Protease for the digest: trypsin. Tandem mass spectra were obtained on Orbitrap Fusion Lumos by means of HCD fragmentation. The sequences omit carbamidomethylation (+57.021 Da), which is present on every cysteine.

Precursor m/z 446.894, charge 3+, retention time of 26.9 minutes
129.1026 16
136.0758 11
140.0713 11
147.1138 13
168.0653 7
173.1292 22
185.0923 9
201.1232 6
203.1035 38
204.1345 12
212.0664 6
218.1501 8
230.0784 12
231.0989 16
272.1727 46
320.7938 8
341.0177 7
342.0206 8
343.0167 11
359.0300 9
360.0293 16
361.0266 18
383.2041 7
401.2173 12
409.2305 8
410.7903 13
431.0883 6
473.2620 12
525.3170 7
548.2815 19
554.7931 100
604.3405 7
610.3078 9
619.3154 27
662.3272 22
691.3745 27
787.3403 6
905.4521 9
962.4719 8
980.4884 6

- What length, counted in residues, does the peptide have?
  The peptide is 12 residues long.

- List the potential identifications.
  TEYQLRGESAGK
Reliability: very strong

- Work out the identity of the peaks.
  - y1-H2O, 129.1026
- imm. Y, 136.0758
- y1, 147.1138
- a2, 203.1035
- y2, 204.1345
- b2, 231.0989
- y8++, 409.2305
- y9++, 473.2620
- y10++, 554.7931
- y11-H2O++, 610.3078
- y11++, 619.3154

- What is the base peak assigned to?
  The peak at m/z 554.7931 is assigned to y10++, which represents the last 10 residues (YQLRGESAGK), charge 2+.

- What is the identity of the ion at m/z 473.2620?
  m/z 473.2620, ion y9++, the last 9 residues (QLRGESAGK), charge 2+.

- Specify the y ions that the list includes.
  y1, y2, y8, y9, y10 and y11.